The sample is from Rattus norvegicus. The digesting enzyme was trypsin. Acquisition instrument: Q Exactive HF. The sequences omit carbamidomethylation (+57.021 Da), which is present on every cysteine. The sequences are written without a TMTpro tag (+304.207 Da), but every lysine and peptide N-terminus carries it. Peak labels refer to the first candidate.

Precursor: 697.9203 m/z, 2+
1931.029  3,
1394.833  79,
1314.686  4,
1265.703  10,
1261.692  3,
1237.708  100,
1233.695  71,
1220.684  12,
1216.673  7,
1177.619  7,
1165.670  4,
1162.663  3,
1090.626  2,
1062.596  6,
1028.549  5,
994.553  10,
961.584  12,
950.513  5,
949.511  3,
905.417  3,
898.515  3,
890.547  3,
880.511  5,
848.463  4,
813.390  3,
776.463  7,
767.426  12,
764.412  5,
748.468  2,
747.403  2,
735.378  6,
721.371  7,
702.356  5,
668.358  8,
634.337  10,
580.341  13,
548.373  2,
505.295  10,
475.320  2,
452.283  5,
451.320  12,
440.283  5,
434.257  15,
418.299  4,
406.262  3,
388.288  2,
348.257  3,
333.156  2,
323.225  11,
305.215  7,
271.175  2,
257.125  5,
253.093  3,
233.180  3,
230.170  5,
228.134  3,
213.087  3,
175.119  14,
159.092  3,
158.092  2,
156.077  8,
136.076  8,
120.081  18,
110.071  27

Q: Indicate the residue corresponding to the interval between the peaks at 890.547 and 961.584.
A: gap=71.037; residue=alanine (A); residue mass=71.037

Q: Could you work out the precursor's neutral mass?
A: Using (m/z − 1.00728) × 2, the mass is 1393.826 Da.

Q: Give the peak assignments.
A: 175.119 = y1, 890.547 = y7, 961.584 = y8, 434.257 = b1, 505.295 = b2, 668.358 = b3, 767.426 = b4, 880.511 = b5, 994.553 = b6, 158.092 = y1-NH3, 271.175 = y2-NH3, 406.262 = a1, 1394.833 = precursor, 136.076 = imm(Y), 305.215 = whole tag

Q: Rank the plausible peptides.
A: {"EAYVLNIIR": 0.99}

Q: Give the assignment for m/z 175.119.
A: m/z 175.119 is identified as y1, representing the last residue (R), charge 1+.

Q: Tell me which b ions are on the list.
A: b1, b2, b3, b4, b5 and b6.